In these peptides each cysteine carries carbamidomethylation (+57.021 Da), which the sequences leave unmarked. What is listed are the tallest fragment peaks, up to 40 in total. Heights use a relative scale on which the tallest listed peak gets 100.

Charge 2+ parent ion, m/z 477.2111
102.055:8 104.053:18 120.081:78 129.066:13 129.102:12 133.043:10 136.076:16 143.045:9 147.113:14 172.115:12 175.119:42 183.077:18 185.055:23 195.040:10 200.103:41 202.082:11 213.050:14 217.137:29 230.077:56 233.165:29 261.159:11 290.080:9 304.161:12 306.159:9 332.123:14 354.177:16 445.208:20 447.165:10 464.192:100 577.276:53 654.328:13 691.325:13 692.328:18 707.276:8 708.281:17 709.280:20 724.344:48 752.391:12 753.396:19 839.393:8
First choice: DNFICER
Confidence: 0.99
Next best: -
Mods: only the fixed ones; Monoisotopic mass: 952.4073 Da; Share of listed intensity explained: 55%; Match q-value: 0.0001; Residues whose order the peaks leave open: D1-N2
Marked peaks: 102.055: immonium E, 120.081: immonium F, 133.043: immonium C(cam), 175.119: y1, 202.082: a2, 213.050: b2-NH3, 230.077: b2, 233.165: internal FI-CO, 261.159: internal FI, 290.080: internal CE, 304.161: y2, 447.165: y3-NH3, 464.192: y3, 577.276: y4, 724.344: y5

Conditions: The specimen is from Brugia malayi. The sample: material: whole worms; time: adult male; treatment: PNGase F deglycosylation in 18O water; extract: total tryptic peptides (no enrichment). The protein sample was treated with trypsin for digestion. Note that the instrument was Q Exactive.